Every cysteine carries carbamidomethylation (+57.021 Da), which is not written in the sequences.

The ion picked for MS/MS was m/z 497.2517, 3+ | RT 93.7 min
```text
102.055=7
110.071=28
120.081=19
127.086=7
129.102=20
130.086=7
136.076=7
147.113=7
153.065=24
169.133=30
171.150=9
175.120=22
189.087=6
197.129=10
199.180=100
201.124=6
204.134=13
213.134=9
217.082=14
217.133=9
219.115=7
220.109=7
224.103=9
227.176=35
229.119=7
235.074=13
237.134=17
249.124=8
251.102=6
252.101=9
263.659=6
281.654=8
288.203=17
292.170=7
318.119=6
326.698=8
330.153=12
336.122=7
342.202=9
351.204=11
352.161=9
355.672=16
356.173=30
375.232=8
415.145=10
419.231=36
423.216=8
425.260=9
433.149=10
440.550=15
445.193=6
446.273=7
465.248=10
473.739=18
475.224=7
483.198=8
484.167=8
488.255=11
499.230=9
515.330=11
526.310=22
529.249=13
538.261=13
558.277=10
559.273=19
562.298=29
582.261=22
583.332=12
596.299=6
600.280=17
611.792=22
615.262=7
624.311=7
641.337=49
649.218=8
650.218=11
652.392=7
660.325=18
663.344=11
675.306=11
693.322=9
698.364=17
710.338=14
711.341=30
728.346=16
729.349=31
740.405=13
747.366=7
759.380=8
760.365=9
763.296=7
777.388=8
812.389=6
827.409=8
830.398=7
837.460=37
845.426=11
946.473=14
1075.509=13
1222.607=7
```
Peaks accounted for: 147.11 -> y1, 204.13 -> y2, 351.20 -> y3, 465.25 -> y4, 562.30 -> y5, 281.65 -> y5 2+, 663.34 -> y6, 777.39 -> y7, 237.13 -> b2, 352.16 -> b3, 499.23 -> b4, 600.28 -> b5, 827.41 -> b7, 129.10 -> y1-H2O, 130.09 -> y1-NH3, 759.38 -> y7-H2O, 760.37 -> y7-NH3, 582.26 -> b5-H2O, 110.07 -> imm. H, 120.08 -> imm. F
Best match: VHDFTLNTPNFGK (prob. 99%)
Formula: C68H100N18O20
Theoretical neutral mass: 1488.7361 Da
Precursor mass error: -1.9 ppm
Explained intensity: 19%
Backbone bonds with an ion: 11 of 12
Source protein: Small ribosomal subunit protein mS46 (RSM28, Q03430)

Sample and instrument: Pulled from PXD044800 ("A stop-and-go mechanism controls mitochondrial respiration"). The sample analysed here came from Saccharomyces cerevisiae. Experimental condition: material: mitochondria. Peptides were produced with trypsin as the protease. Mass spectrometer used: Orbitrap Exploris 480.